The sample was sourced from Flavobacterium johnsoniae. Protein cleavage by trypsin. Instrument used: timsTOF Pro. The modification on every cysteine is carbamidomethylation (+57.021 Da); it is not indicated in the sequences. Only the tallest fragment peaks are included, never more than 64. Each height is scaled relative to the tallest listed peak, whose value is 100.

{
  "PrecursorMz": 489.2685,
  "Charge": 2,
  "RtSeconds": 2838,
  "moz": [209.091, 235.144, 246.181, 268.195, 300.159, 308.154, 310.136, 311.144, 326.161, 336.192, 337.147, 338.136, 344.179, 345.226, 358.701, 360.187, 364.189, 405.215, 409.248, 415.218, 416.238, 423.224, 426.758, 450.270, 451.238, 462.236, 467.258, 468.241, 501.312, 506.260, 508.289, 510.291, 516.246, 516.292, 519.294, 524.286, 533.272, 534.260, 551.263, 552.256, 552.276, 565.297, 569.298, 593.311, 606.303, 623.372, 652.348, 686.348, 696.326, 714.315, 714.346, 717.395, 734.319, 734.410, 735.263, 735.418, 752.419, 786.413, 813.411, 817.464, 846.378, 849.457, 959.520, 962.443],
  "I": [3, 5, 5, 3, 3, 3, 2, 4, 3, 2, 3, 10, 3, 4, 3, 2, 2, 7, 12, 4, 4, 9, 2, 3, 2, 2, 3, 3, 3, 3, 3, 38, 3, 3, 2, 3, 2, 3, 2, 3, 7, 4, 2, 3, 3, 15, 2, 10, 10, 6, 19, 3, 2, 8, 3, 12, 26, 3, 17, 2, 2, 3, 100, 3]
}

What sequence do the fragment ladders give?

Precursor record: m/z 489.2685 | charge 2+ | neutral mass 976.522 Da.

The y ladder begins at 19.018 (water plus a proton) and is read from the C-terminus:
y2 246.181: +227.163 = a gap (could be K + V, in either order)
y3 409.248: +163.067 = Y
y4 510.291: +101.043 = T
y5 623.372: +113.081 = L/I
y6 752.419: +129.047 = E
y7 849.457: +97.038 = P
MH+ exceeds the last y ion by 128.07, corresponding to Q

b series, reading in from the N-terminus, initial value a proton (1.007):
b? 468.241: +467.234 = an unread stretch
b? 569.298: +101.057 = T
Subtract the last b ion from the whole peptide (MH+, less water): 390.22 = an unread stretch

Result: QPELTY[gap 227.163], incomplete where a mass is shown. I and L are not distinguished.

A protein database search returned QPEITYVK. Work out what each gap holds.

VK accounts for the 227.163 gap (calc. 227.163).
Its calculated mass is 976.523 Da, and the precursor gives 976.522.

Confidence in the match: very strong
Ions assigned: y4 (510.29) | y6 (752.42) | b6-H2O (714.35) | b7-H2O (813.41) | y5 (623.37) | y3 (409.25) | b3-NH3 (338.14) | y6-H2O (734.41) | b5-NH3 (552.28) | y2 (246.18) | y7-H2O++ (416.24) | int(EIT) (344.18) | b4 (468.24) | b3-H2O (337.15) | y7 (849.46) | b2-NH3 (209.09) | int(TYV) (364.19) | b5 (569.30)